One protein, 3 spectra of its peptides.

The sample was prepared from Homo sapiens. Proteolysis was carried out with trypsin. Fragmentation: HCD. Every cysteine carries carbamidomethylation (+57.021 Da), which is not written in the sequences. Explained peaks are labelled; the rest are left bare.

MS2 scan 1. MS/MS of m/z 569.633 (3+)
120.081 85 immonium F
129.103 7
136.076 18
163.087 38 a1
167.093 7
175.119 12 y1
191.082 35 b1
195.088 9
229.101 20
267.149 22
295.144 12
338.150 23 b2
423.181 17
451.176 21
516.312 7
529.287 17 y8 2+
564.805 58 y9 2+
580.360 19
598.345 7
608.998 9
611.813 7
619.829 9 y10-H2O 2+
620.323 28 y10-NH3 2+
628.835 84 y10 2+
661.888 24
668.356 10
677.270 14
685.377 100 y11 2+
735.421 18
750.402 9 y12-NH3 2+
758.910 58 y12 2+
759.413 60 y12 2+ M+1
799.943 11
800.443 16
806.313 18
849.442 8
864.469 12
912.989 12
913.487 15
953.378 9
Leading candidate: [Carbamyl]-FFLQASNFIQHRR - firm

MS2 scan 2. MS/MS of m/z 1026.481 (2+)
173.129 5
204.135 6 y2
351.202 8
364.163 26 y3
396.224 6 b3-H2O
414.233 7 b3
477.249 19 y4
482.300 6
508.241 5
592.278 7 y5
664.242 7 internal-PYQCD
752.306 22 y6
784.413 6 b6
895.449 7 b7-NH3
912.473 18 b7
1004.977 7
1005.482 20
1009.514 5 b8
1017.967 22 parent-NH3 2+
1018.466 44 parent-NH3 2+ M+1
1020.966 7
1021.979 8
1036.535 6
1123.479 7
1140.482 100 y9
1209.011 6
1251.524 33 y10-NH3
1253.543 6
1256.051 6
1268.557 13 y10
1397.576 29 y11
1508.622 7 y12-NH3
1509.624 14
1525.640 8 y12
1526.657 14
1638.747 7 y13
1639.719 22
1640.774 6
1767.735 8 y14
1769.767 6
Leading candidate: [Carbamyl]-KIELQEQPYQCDICGK - firm

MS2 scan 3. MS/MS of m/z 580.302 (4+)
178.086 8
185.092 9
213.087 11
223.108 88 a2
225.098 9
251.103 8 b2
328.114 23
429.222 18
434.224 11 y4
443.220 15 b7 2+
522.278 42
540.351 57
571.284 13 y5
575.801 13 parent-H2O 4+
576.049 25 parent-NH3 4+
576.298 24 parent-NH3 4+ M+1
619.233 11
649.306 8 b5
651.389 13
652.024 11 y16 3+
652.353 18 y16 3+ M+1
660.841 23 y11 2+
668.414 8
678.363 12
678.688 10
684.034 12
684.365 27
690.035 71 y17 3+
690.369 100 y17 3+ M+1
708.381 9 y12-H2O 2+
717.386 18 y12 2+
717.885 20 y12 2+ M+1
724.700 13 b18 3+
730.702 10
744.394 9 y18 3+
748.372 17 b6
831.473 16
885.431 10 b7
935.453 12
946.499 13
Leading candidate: SYNQRVHLTQHQRVHTGEK - firm

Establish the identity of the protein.
Zinc finger protein with KRAB and SCAN domains 5 (ZKSCAN5, Q9Y2L8).

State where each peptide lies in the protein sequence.
FFLQASNFIQHRR (354-366), SYNQRVHLTQHQRVHTGEK (382-400), KIELQEQPYQCDICGK (709-724).

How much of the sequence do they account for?
48 of 839 amino acid residues (6%).